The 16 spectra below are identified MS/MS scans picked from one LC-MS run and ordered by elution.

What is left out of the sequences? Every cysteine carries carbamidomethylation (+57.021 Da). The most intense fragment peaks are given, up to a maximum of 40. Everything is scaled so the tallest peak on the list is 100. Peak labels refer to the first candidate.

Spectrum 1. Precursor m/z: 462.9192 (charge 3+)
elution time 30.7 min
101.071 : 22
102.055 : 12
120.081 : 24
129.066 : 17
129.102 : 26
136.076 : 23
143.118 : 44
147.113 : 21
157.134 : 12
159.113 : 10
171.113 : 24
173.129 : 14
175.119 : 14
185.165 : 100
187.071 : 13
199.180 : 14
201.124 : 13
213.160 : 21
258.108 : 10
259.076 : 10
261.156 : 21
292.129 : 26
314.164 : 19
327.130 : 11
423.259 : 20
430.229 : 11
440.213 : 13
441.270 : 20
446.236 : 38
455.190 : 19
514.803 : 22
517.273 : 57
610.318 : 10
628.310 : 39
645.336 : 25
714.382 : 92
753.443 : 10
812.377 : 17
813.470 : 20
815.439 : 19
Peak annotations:
| m/z | ion |
|---|---|
| 147.113 | y1+ |
| 261.156 | y2+ |
| 446.236 | y4+ |
| 517.273 | y5+ |
| 645.336 | y6+ |
| 815.439 | y8+ |
| 129.066 | b2+ |
| 258.108 | b3+ |
| 129.102 | y1-H2O+ |
| 628.310 | y6-NH3+ |
| 327.130 | b4-H2O+ |
| 440.213 | b5-H2O+ |
| 610.318 | b7-H2O+ |
| 101.071 | a2+ |
| 102.055 | E immonium |
Peptide call: AGESIIGLQAGQNK picked at isotope +1 - 0.99
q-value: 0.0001

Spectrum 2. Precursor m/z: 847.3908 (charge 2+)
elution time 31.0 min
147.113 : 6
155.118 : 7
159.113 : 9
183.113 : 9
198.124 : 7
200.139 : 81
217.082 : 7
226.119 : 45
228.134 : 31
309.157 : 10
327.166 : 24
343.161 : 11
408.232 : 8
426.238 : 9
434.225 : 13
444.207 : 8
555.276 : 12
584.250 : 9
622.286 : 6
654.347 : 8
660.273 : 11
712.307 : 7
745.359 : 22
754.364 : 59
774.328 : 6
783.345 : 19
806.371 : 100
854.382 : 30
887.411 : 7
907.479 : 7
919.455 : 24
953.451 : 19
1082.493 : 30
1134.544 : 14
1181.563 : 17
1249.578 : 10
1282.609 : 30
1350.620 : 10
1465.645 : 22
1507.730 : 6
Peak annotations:
| m/z | ion |
|---|---|
| 147.113 | y1+ |
| 434.225 | y4+ |
| 622.286 | y6+ |
| 806.371 | y8+ |
| 919.455 | y9+ |
| 1134.544 | y11+ |
| 1249.578 | y12+ |
| 1350.620 | y13+ |
| 1465.645 | y14+ |
| 228.134 | b2+ |
| 343.161 | b3+ |
| 444.207 | b4+ |
| 774.328 | b7+ |
| 887.411 | b8+ |
| 200.139 | a2+ |
| 217.082 | internal DT |
Peptide call: NIDTDSQLPSGMSAEK picked at isotope +1 - 0.99
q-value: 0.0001

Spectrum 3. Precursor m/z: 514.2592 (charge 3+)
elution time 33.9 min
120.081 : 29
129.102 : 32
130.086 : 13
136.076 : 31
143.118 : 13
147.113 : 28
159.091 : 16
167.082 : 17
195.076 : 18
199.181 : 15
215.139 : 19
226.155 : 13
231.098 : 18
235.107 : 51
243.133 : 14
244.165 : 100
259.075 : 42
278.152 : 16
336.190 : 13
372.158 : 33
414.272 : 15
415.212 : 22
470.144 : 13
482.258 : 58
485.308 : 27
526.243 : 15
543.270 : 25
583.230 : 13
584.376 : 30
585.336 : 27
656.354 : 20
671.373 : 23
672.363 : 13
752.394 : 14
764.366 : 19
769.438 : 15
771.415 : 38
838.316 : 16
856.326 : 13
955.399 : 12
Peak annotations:
| m/z | ion |
|---|---|
| 147.113 | y1+ |
| 244.165 | y2+ |
| 414.272 | y4+ |
| 485.308 | y5+ |
| 584.376 | y6+ |
| 470.144 | b4+ |
| 583.230 | b5+ |
| 856.326 | b8+ |
| 955.399 | b9+ |
| 129.102 | y1-H2O+ |
| 130.086 | y1-NH3+ |
| 226.155 | y2-H2O+ |
| 838.316 | b8-H2O+ |
Peptide call: DHCGIESGVVAGIPK picked at isotope +2 - 0.99
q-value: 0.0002

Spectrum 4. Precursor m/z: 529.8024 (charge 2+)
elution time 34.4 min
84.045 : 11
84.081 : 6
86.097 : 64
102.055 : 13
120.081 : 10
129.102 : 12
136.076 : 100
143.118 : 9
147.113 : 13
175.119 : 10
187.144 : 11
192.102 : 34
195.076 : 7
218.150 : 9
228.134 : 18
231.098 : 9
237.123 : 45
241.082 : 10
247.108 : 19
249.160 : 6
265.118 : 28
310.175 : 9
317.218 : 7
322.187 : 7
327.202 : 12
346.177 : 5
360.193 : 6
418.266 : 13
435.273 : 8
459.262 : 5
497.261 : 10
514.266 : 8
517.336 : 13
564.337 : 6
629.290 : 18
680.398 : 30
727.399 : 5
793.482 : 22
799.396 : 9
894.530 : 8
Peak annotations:
| m/z | ion |
|---|---|
| 147.113 | y1+ |
| 218.150 | y2+ |
| 317.218 | y3+ |
| 418.266 | y4+ |
| 517.336 | y5+ |
| 680.398 | y6+ |
| 793.482 | y7+ |
| 894.530 | y8+ |
| 265.118 | b2+ |
| 129.102 | y1-H2O+ |
| 247.108 | b2-H2O+ |
| 360.193 | b3-H2O+ |
| 237.123 | a2+ |
| 84.081 | K-NH3 immonium |
| 86.097 | L/I immonium |
| 136.076 | Y immonium |
Peptide call: YTIYVTVAK picked at isotope +1 - 0.99
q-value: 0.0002

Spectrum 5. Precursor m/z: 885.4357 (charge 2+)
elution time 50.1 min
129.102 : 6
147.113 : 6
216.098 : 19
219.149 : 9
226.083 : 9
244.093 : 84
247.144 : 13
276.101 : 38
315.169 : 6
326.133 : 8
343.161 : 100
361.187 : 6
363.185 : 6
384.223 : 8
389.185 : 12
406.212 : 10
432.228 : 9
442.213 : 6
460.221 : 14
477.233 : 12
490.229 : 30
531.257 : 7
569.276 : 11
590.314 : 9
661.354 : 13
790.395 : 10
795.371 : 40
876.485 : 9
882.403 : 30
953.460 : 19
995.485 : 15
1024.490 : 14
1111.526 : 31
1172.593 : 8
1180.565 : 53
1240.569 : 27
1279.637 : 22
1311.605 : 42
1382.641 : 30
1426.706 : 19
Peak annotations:
| m/z | ion |
|---|---|
| 147.113 | y1+ |
| 406.212 | y3+ |
| 569.276 | y4+ |
| 795.371 | y6+ |
| 882.403 | y7+ |
| 995.485 | y8+ |
| 1180.565 | y10+ |
| 1279.637 | y11+ |
| 1426.706 | y12+ |
| 244.093 | b2+ |
| 343.161 | b3+ |
| 490.229 | b4+ |
| 129.102 | y1-H2O+ |
| 389.185 | y3-NH3+ |
| 226.083 | b2-H2O+ |
| 326.133 | b3-NH3+ |
| 216.098 | a2+ |
| 315.169 | a3+ |
| 219.149 | internal VF-CO |
| 247.144 | internal VF |
Peptide call: NEVFVGQLSPEYMQK picked at isotope +1 - 0.99
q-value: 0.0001

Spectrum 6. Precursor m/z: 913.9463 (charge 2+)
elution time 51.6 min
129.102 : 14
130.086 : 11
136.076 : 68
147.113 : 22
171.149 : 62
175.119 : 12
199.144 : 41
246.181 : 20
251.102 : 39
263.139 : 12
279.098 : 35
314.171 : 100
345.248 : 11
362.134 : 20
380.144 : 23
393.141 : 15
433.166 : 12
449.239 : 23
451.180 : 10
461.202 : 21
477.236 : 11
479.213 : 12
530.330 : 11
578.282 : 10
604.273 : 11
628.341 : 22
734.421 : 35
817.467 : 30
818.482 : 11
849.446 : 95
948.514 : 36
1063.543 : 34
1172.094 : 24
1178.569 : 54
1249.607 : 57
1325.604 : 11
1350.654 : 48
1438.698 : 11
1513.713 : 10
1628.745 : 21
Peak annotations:
| m/z | ion |
|---|---|
| 147.113 | y1+ |
| 246.181 | y2+ |
| 345.248 | y3+ |
| 530.330 | y5+ |
| 734.421 | y7+ |
| 849.446 | y8+ |
| 948.514 | y9+ |
| 1063.543 | y10+ |
| 1178.569 | y11+ |
| 1249.607 | y12+ |
| 1350.654 | y13+ |
| 1513.713 | y14+ |
| 1628.745 | y15+ |
| 199.144 | b2+ |
| 314.171 | b3+ |
| 477.236 | b4+ |
| 578.282 | b5+ |
| 129.102 | y1-H2O+ |
| 130.086 | y1-NH3+ |
| 171.149 | a2+ |
| 449.239 | a4+ |
| 251.102 | internal DY-CO |
| 279.098 | internal DY |
| 362.134 | internal DYT-H2O |
| 380.144 | internal DYT |
| 451.180 | internal DYTA |
| 479.213 | internal VDYT |
| 136.076 | Y immonium |
Peptide call: VVDYTADDVN[+0.9840]GFNAVVK - 0.99
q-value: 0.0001

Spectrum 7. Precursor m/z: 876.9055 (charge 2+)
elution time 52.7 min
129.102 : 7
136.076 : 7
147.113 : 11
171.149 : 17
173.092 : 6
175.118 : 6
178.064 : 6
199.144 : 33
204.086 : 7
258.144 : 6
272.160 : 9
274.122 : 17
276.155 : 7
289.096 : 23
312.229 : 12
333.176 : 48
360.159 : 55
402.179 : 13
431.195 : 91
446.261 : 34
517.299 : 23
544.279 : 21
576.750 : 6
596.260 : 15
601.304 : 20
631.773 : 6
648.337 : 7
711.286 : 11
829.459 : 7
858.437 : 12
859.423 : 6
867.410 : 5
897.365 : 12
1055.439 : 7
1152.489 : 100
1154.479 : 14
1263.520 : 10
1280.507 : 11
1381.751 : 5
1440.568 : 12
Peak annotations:
| m/z | ion |
|---|---|
| 175.118 | y1+ |
| 596.260 | y4+ |
| 711.286 | y5+ |
| 897.365 | y6+ |
| 1055.439 | y8+ |
| 1152.489 | y9+ |
| 576.750 | y9++ |
| 1440.568 | y11+ |
| 199.144 | b2+ |
| 312.229 | b3+ |
| 1263.520 | y10-NH3+ |
| 631.773 | y10-H2O++ |
| 171.149 | a2+ |
| 867.410 | parent-H2O++ |
| 402.179 | internal LCQ |
Peptide call: VVLCQPSAWDFCNR picked at isotope +1 - 0.99
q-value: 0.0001

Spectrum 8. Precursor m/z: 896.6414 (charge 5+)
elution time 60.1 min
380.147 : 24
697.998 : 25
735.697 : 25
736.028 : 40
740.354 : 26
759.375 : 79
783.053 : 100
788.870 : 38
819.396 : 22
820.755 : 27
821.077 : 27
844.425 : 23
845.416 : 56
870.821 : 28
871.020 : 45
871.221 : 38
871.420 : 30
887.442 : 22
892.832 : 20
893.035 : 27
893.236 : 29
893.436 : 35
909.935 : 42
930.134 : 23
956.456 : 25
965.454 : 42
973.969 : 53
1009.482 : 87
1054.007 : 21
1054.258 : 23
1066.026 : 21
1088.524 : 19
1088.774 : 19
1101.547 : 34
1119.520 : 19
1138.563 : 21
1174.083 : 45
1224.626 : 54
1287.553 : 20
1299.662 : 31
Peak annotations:
| m/z | ion |
|---|---|
| 819.396 | y8+ |
| 956.456 | y9+ |
| 1119.520 | y10+ |
| 788.870 | y14++ |
| 845.416 | y15++ |
| 909.935 | y16++ |
| 973.969 | y17++ |
| 1009.482 | y18++ |
| 1066.026 | y19++ |
| 1101.547 | y20++ |
| 697.998 | b18+++ |
| 735.697 | b19+++ |
| 1138.563 | b20++ |
| 759.375 | b20+++ |
| 1174.083 | b21++ |
| 783.053 | b21+++ |
| 820.755 | b22+++ |
| 844.425 | b23+++ |
| 930.134 | b25+++ |
| 965.454 | y17-NH3++ |
| 892.832 | parent-NH3^5 |
| 736.028 | b19+++ iso1 |
| 893.035 | parent-NH3^5 iso1 |
| 893.236 | parent-NH3^5 iso2 |
| 893.436 | parent-NH3^5 iso3 |
Peptide call: KHEAFESDLAAHQDRVEQIAAIAQELNTLEYHDSASVNAR picked at isotope +2 - 0.90
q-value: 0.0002

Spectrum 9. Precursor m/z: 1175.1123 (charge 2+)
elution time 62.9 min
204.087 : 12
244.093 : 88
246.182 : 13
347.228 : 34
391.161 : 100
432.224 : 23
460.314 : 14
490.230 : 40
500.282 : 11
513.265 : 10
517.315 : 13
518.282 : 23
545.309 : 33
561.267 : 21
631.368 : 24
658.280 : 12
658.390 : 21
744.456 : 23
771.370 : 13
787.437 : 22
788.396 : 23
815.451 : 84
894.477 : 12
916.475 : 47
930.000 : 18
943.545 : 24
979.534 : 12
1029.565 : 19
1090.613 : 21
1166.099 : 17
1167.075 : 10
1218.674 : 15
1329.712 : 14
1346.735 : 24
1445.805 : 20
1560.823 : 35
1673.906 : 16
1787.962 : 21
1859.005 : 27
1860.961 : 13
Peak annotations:
| m/z | ion |
|---|---|
| 246.182 | y2+ |
| 347.228 | y3+ |
| 460.314 | y4+ |
| 815.451 | y7+ |
| 943.545 | y8+ |
| 1090.613 | y9+ |
| 1218.674 | y10+ |
| 1346.735 | y11+ |
| 1445.805 | y12+ |
| 1560.823 | y13+ |
| 1673.906 | y14+ |
| 1787.962 | y15+ |
| 894.477 | y15++ |
| 1859.005 | y16+ |
| 930.000 | y16++ |
| 979.534 | y17++ |
| 244.093 | b2+ |
| 391.161 | b3+ |
| 490.230 | b4+ |
| 561.267 | b5+ |
| 788.396 | b7+ |
| 1329.712 | y11-NH3+ |
| 658.280 | b6-NH3+ |
| 771.370 | b7-NH3+ |
| 1166.099 | parent-NH3++ |
| 432.224 | internal FVAN |
Peptide call: DQFVANLDVQQFKPEEITVK picked at isotope +1 - 0.99
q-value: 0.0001

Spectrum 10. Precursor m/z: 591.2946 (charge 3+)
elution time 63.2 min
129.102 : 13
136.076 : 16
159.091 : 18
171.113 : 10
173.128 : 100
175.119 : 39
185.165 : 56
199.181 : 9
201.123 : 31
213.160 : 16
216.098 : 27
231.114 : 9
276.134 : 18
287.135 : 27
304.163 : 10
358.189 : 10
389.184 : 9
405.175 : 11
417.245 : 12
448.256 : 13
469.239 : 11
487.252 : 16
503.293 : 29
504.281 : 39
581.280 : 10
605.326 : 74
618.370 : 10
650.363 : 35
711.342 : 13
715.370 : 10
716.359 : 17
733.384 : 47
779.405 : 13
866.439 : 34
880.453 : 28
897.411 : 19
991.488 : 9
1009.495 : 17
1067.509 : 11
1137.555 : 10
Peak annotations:
| m/z | ion |
|---|---|
| 175.119 | y1+ |
| 304.163 | y2+ |
| 417.245 | y3+ |
| 504.281 | y4+ |
| 605.326 | y5+ |
| 733.384 | y6+ |
| 880.453 | y7+ |
| 1009.495 | y8+ |
| 1137.555 | y9+ |
| 201.123 | b2+ |
| 487.252 | b5+ |
| 287.135 | y2-NH3+ |
| 715.370 | y6-H2O+ |
| 716.359 | y6-NH3+ |
| 358.189 | y6-H2O++ |
| 991.488 | y8-H2O+ |
| 469.239 | b5-H2O+ |
| 173.128 | a2+ |
| 216.098 | internal TN |
| 276.134 | internal FQ |
| 405.175 | internal FQE |
Peptide call: SITNAFQEFQTSLER picked at isotope +1 - 0.99
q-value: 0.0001

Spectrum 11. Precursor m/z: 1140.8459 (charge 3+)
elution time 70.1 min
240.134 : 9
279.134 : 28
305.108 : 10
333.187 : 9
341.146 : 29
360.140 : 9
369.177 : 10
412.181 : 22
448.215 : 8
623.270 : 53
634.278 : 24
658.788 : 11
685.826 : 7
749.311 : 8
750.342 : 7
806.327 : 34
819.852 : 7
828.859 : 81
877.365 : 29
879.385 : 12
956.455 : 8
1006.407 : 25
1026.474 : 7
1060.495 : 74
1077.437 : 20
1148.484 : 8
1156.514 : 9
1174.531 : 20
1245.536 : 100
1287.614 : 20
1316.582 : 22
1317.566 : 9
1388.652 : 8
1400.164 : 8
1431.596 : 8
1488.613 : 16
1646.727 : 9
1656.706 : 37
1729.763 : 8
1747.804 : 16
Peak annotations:
| m/z | ion |
|---|---|
| 333.187 | y3+ |
| 448.215 | y4+ |
| 634.278 | y6+ |
| 749.311 | y7+ |
| 806.327 | y8+ |
| 877.365 | y9+ |
| 1006.407 | y10+ |
| 1077.437 | y11+ |
| 1148.484 | y12+ |
| 1245.536 | y13+ |
| 623.270 | y13++ |
| 1316.582 | y14+ |
| 658.788 | y14++ |
| 1431.596 | y15+ |
| 1488.613 | y16+ |
| 1656.706 | y18+ |
| 828.859 | y18++ |
| 879.385 | y19++ |
| 956.455 | b9+ |
| 819.852 | y18-H2O++ |
| 240.134 | internal APA |
| 341.146 | internal PAGD |
| 360.140 | internal TEE |
| 369.177 | internal PAAE |
| 412.181 | internal PAGDA |
Peptide call: LGLGIDEEESM[+15.9949]LTEETPAGDAPAAEAGDGEDASR picked at isotope +1 - 0.85
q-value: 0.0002

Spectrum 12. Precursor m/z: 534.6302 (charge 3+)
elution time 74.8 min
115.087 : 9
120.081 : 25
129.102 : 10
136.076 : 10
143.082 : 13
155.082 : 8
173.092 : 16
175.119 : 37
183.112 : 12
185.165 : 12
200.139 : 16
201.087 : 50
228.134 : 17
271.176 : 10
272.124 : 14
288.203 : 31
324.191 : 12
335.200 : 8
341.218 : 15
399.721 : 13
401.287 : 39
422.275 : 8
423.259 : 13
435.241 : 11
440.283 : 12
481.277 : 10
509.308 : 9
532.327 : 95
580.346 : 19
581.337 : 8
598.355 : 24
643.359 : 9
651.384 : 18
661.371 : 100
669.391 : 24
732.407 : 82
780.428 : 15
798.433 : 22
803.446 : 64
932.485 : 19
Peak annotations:
| m/z | ion |
|---|---|
| 175.119 | y1+ |
| 288.203 | y2+ |
| 401.287 | y3+ |
| 532.327 | y4+ |
| 661.371 | y5+ |
| 732.407 | y6+ |
| 803.446 | y7+ |
| 932.485 | y8+ |
| 228.134 | b2+ |
| 341.218 | b3+ |
| 440.283 | b4+ |
| 598.355 | b6+ |
| 669.391 | b7+ |
| 798.433 | b8+ |
| 271.176 | y2-NH3+ |
| 643.359 | y5-H2O+ |
| 324.191 | b3-NH3+ |
| 422.275 | b4-H2O+ |
| 423.259 | b4-NH3+ |
| 509.308 | b5-H2O+ |
| 580.346 | b6-H2O+ |
| 651.384 | b7-H2O+ |
| 780.428 | b8-H2O+ |
| 200.139 | a2+ |
| 115.087 | internal AA-CO |
| 143.082 | internal AA |
| 173.092 | internal AE-CO |
| 201.087 | internal AE |
| 272.124 | internal AAE |
Peptide call: QVLVSAAEAAEMILR picked at isotope +1 - 0.99
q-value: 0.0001

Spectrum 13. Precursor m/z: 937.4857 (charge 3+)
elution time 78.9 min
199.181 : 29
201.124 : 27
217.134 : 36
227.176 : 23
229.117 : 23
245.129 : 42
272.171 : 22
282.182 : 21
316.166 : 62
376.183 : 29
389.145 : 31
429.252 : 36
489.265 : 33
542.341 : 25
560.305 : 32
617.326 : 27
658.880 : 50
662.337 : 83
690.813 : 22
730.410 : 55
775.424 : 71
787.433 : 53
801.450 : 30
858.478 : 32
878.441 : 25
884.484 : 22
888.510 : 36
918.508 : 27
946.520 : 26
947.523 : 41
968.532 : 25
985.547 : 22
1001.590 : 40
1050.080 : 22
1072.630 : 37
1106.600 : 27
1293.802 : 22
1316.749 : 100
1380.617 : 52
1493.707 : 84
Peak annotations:
| m/z | ion |
|---|---|
| 662.337 | y6+ |
| 775.424 | y7+ |
| 888.510 | y8+ |
| 1001.590 | y9+ |
| 1072.630 | y10+ |
| 1316.749 | y12+ |
| 658.880 | y12++ |
| 801.450 | y15++ |
| 227.176 | b2+ |
| 1380.617 | b12+ |
| 690.813 | b12++ |
| 1493.707 | b13+ |
| 199.181 | a2+ |
| 217.134 | internal PF-CO |
| 245.129 | internal PF |
| 316.166 | internal PFA |
| 429.252 | internal IPFA |
Peptide call: LLAQLQHCEDN[+0.9840]GIPFALILGESEIK picked at isotope +1 - 0.85

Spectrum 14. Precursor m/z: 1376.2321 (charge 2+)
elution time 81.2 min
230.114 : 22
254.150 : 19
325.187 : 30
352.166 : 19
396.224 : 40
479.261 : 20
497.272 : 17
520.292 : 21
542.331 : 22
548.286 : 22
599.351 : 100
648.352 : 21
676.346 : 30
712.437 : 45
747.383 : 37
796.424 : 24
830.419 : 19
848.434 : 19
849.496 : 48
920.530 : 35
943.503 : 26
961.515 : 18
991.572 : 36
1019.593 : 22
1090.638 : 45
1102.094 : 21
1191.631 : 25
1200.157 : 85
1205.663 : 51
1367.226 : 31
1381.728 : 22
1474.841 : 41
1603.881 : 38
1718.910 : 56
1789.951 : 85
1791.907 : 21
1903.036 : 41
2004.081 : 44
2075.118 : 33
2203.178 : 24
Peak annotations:
| m/z | ion |
|---|---|
| 542.331 | y5+ |
| 599.351 | y6+ |
| 712.437 | y7+ |
| 849.496 | y8+ |
| 920.530 | y9+ |
| 991.572 | y10+ |
| 1090.638 | y11+ |
| 1205.663 | y12+ |
| 1474.841 | y15+ |
| 1603.881 | y16+ |
| 1718.910 | y17+ |
| 1789.951 | y18+ |
| 1903.036 | y19+ |
| 2004.081 | y20+ |
| 2075.118 | y21+ |
| 2203.178 | y23+ |
| 1102.094 | y23++ |
| 1200.157 | y25++ |
| 352.166 | b3+ |
| 548.286 | b5+ |
| 676.346 | b7+ |
| 747.383 | b8+ |
| 848.434 | b9+ |
| 961.515 | b10+ |
| 1191.631 | y25-NH3++ |
| 830.419 | b9-H2O+ |
| 943.503 | b10-H2O+ |
| 520.292 | a5+ |
| 648.352 | a7+ |
| 1367.226 | parent-NH3++ |
| 254.150 | internal PVG |
| 325.187 | internal PNL |
| 396.224 | internal PNLA |
| 497.272 | internal PVGAAT |
Peptide call: FGFPVGAATLADEVGIDVAAHIGPNLAK picked at isotope +1 - 0.99
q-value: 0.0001

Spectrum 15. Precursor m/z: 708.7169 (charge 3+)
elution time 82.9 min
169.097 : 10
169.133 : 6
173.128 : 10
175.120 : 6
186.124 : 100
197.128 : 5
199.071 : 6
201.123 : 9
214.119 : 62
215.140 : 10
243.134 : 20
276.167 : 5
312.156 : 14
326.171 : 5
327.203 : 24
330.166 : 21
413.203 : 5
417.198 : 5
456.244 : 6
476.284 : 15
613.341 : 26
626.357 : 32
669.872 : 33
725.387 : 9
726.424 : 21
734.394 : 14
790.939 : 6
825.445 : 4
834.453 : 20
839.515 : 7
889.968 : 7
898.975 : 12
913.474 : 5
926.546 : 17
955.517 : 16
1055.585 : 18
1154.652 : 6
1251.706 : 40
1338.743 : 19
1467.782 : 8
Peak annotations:
| m/z | ion |
|---|---|
| 175.120 | y1+ |
| 276.167 | y2+ |
| 476.284 | y4+ |
| 613.341 | y5+ |
| 726.424 | y6+ |
| 839.515 | y7+ |
| 926.546 | y8+ |
| 1055.585 | y9+ |
| 1154.652 | y10+ |
| 1251.706 | y11+ |
| 626.357 | y11++ |
| 1338.743 | y12+ |
| 669.872 | y12++ |
| 1467.782 | y13+ |
| 734.394 | y13++ |
| 790.939 | y14++ |
| 834.453 | y15++ |
| 898.975 | y16++ |
| 955.517 | y17++ |
| 214.119 | b2+ |
| 327.203 | b3+ |
| 456.244 | b4+ |
| 725.387 | y13-H2O++ |
| 825.445 | y15-H2O++ |
| 889.968 | y16-H2O++ |
| 186.124 | a2+ |
| 169.133 | internal PV-CO |
| 173.128 | internal SL-CO |
| 197.128 | internal PV |
| 201.123 | internal SL |
| 215.140 | internal LT |
| 243.134 | internal LE |
| 312.156 | internal LES-H2O |
| 326.171 | internal PVE |
| 330.166 | internal LES |
| 413.203 | internal ESPV |
| 417.198 | internal SLES |
Peptide call: NVLESLESPVESIIHSLTR picked at isotope +1 - 0.99
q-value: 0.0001

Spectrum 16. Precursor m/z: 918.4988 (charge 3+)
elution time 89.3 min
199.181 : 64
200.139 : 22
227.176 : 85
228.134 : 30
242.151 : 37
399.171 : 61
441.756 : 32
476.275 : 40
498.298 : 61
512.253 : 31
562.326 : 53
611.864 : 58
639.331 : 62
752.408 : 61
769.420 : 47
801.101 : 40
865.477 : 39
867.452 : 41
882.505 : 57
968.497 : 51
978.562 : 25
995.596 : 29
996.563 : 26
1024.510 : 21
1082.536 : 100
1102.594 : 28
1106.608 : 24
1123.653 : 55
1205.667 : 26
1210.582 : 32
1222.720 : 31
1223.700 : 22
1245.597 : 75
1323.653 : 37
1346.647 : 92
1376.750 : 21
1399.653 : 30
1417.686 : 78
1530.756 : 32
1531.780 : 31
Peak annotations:
| m/z | ion |
|---|---|
| 476.275 | y4+ |
| 639.331 | y5+ |
| 752.408 | y6+ |
| 867.452 | y7+ |
| 968.497 | y8+ |
| 1082.536 | y9+ |
| 1245.597 | y10+ |
| 1346.647 | y11+ |
| 1417.686 | y12+ |
| 1530.756 | y13+ |
| 227.176 | b2+ |
| 769.420 | b7+ |
| 882.505 | b8+ |
| 995.596 | b9+ |
| 1123.653 | b10+ |
| 1222.720 | b11+ |
| 1399.653 | y12-H2O+ |
| 865.477 | b8-NH3+ |
| 978.562 | b9-NH3+ |
| 1106.608 | b10-NH3+ |
| 1205.667 | b11-NH3+ |
| 199.181 | a2+ |
| 1376.750 | parent++ |
| 200.139 | internal IN-CO |
| 228.134 | internal IN |
| 242.151 | internal LQ |
Peptide call: LLINSNNLLQVLATYNTDIYDTIK picked at isotope +1 - 0.99
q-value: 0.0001

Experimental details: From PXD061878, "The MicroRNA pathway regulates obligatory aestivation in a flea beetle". Sample: Psylliodes chrysocephalus. Conditions of this sample: material: whole body, adult females (pool of 4). The peptides come from proteins digested with trypsin. Instrument = Q Exactive; fragmentation = HCD.